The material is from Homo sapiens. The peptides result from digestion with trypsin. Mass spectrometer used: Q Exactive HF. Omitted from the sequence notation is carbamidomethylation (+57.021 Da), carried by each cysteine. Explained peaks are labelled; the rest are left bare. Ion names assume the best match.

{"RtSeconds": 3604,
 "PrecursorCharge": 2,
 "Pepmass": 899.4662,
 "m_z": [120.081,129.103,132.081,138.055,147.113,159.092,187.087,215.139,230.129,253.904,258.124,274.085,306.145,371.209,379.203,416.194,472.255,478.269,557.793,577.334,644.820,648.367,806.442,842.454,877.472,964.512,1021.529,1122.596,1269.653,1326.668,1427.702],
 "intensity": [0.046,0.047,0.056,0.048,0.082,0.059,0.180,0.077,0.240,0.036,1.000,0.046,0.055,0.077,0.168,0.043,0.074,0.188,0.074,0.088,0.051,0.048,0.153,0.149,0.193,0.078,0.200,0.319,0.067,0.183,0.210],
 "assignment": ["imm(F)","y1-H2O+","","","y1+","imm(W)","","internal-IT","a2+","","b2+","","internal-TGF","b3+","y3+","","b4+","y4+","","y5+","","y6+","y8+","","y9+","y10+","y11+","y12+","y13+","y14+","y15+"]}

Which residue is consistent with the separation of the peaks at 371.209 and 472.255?
The difference is 101.046, which corresponds to threonine (T), residue mass 101.048.

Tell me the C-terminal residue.
Lysine, i.e. K.

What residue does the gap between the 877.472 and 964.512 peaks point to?
Observed difference: 87.040. Matching residue: serine (S). Residue mass: 87.032.

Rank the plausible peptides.
1. AWITGFTGSAGTAVVTMK	very high

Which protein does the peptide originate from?
Xaa-Pro aminopeptidase 2 (XPNPEP2, O43895), residues 90 to 107.

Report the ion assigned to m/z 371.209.
mz=371.209; ion=b3+; description=the first 3 residues (AWI), charge 1+

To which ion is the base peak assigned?
m/z: 258.124 | Ion: b2+ | Description: the first 2 residues (AW), charge 1+

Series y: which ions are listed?
y1, y3, y4, y5, y6, y8, y9, y10, y11, y12, y13, y14 and y15.